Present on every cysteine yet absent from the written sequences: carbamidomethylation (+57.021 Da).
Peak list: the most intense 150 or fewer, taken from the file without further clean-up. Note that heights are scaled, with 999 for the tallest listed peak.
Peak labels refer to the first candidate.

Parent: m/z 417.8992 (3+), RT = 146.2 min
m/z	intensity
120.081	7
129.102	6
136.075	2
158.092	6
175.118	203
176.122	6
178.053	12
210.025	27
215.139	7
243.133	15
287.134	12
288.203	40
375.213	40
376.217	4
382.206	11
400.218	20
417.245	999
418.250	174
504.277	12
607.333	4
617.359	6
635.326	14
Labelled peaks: 175.118 y1 +R, 288.203 y2 +L, 504.277 y4 +TD, 617.359 y5 +L, 375.213 b3 +RAF, 635.326 b5 +PY, 158.092 y1-NH3, 382.206 y6-NH3²⁺, 607.333 a5, 215.139 internal-LT, 120.081 Imm-F, 136.075 Imm-Y, 176.122 y1 iso1, 376.217 b3 iso1
Candidate: RAFPYLTDLR
Reliability: 0.99
Modified residues: none | Elemental formula: C58H90N16O15 | Calculated monoisotopic mass: 1250.6772 Da | Share of listed intensity explained: 22% | Bonds covered: 5 of 9 | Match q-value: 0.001 | Source protein: 5-aminopentanamidase (davA, Q88QV2) | Protein positions: 247-256 | Observed mass: 1250.676 Da

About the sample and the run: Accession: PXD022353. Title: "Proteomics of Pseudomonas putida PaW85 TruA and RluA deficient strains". The origin of the sample is Pseudomonas putida KT2440. Conditions of this sample: strain: PaW85 (KT2440 isogenic); material: whole cells; genotype: wild type; medium: M9 glucose + casamino acids; time: mid-log phase. Cleavage enzyme: trypsin. Recorded on LTQ Orbitrap XL.